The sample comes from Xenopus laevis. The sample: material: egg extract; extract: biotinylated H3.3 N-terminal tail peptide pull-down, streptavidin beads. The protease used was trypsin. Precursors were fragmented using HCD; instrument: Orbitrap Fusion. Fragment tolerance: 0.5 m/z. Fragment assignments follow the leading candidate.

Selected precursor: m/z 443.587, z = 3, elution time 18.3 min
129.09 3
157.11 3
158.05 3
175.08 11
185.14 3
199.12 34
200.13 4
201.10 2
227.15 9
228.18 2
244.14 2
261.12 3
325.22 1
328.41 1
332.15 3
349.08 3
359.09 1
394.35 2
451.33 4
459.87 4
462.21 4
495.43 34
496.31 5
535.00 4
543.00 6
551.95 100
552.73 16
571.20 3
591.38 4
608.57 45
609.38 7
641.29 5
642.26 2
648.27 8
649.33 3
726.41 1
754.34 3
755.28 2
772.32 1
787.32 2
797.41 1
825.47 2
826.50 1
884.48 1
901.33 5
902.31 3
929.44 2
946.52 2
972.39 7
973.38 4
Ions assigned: y1 at 175.08, y3 at 349.08, y4 at 462.21, y5 at 591.38, y6 at 648.27, y8^2 at 459.87, y9^2 at 495.43, y10^2 at 551.95, y11^2 at 608.57, b2 at 227.15, y1-H2O at 157.11, y2-NH3 at 261.12, y9-NH3 at 972.39, a2 at 199.12, y6 isotope at 649.33, y9-NH3 isotope at 973.38
Best candidate: ILIANRGEIACR
How sure: 99%
Could also be: -
Elemental formula: C56H101N19O16S | Backbone bonds with an ion: 9 of 11 | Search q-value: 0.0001 | Taxon: Xenopus laevis